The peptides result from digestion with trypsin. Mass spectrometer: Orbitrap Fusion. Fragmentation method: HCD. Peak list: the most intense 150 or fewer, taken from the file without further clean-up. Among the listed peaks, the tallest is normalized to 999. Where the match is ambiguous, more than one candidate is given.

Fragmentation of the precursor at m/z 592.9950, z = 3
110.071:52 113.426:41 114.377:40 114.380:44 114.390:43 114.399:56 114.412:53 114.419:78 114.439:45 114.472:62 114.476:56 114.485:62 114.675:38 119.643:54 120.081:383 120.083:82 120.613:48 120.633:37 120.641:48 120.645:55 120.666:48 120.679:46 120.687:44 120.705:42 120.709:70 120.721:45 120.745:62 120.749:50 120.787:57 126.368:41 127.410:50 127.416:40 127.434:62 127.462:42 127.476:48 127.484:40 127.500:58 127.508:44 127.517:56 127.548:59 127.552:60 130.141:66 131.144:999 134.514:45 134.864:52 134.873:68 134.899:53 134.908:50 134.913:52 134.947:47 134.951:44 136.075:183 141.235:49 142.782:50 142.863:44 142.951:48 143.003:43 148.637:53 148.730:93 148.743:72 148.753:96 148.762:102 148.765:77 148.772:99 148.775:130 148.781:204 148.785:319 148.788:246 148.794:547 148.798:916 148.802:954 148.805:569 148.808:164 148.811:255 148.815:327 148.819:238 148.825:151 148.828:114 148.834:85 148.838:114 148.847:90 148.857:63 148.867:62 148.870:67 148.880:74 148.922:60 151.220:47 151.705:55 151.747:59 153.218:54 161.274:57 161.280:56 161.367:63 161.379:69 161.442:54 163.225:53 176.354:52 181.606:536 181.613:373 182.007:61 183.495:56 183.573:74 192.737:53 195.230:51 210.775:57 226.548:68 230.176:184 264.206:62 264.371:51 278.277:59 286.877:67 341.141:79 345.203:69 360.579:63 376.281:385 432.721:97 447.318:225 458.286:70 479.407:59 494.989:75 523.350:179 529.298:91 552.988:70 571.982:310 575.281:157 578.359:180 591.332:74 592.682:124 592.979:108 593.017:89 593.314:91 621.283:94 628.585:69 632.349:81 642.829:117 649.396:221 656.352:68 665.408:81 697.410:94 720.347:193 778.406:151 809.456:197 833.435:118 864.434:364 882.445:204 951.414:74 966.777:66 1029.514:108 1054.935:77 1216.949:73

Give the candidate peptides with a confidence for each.
[TMT6plex]-DISSYSFVAMAK[TMT6plex], 99%

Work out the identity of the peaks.
376.281 -> y1 +K[TMT6plex]; 447.318 -> y2 +A; 578.359 -> y3 +M; 649.396 -> y4 +A; 345.203 -> b1 +[TMT6plex]-D; 458.286 -> b2 +I; 632.349 -> b4 +SS; 882.445 -> b6 +YS; 1029.514 -> b7 +F; 864.434 -> b6-H2O; 120.081 -> immonium F; 136.075 -> immonium Y; 130.141 -> reporter; 131.144 -> reporter

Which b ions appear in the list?
b1, b2, b4, b6 and b7.

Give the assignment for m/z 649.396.
The identity of the m/z 649.396 peak is y4: the last 4 residues (AMAK), charge 1+.